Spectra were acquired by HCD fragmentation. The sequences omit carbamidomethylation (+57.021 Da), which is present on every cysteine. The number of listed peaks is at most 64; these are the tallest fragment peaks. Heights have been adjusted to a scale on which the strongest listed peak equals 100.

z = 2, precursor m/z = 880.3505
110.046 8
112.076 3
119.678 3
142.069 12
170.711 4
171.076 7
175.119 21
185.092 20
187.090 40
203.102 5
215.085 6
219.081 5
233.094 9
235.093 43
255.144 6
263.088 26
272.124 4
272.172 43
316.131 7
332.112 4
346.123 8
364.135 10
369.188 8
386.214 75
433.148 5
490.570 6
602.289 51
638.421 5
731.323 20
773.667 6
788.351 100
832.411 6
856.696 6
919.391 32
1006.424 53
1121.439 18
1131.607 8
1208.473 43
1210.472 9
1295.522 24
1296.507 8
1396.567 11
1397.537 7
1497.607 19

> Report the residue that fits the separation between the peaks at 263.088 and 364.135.
Spacing 101.047 -> threonine (T), residue mass 101.048.

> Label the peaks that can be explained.
175.119 y(1), 185.092 int TT-H2O, 203.102 int TT, 215.085 int MT-H2O, 219.081 int SM, 233.094 int MT, 235.093 a(2), 255.144 y(2)-NH3, 263.088 b(2), 272.172 y(2), 346.123 b(3)-H2O, 364.135 b(3), 369.188 y(3)-NH3, 386.214 y(3), 602.289 y(5), 731.323 y(6), 788.351 y(7), 919.391 y(8), 1006.424 y(9), 1208.473 y(11), 1295.522 y(12), 1396.567 y(13), 1497.607 y(14)

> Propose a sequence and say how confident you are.
#1 MMTTSSDSMGETDNPR (0.99)

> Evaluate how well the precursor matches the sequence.
Theoretical m/z = 880.3502, thus error = +0.3 ppm.

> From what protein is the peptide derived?
Proto-oncogene c-Rel (REL, Q04864), residues 498 to 513.

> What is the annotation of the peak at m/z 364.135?
The ion b(3) accounts for m/z 364.135: the first 3 residues (MMT), charge 1+.

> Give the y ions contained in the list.
y1, y2, y3, y5, y6, y7, y8, y9, y11, y12, y13 and y14.